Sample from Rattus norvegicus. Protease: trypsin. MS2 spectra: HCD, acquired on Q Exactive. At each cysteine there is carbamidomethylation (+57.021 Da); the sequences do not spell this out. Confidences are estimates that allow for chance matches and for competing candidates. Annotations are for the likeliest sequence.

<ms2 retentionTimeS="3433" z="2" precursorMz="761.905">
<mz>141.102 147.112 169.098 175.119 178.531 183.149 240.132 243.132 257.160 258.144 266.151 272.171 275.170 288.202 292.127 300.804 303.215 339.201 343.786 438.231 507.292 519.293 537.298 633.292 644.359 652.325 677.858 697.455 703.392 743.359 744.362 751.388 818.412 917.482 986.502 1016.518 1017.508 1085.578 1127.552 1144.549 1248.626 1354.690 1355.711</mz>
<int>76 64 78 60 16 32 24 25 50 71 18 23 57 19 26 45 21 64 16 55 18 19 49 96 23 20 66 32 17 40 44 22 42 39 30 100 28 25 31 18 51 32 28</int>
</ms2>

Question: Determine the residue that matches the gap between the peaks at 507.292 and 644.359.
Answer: The two peaks differ by 137.067; this matches histidine (H), residue mass 137.059.

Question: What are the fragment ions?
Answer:
- 147.112: y1 +K
- 275.170: y2 +Q
- 438.231: y3 +Y
- 537.298: y4 +V
- 652.325: y5 +D
- 751.388: y6 +V
- 1016.518: y8 +HQ
- 1354.690: y11 +PLQ
- 677.858: y11^2
- 169.098: b2 +PA
- 266.151: b3 +P
- 507.292: b5 +LQ
- 644.359: b6 +H
- 986.502: b9 +QVD
- 1085.578: b10 +V
- 1248.626: b11 +Y
- 257.160: y2-H2O
- 258.144: y2-NH3
- 519.293: y4-H2O
- 1127.552: y9-NH3
- 141.102: a2
- 292.127: int YQ
- 339.201: int PLQ

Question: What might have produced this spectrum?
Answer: PAPLQHQVDVYQK, probability 0.99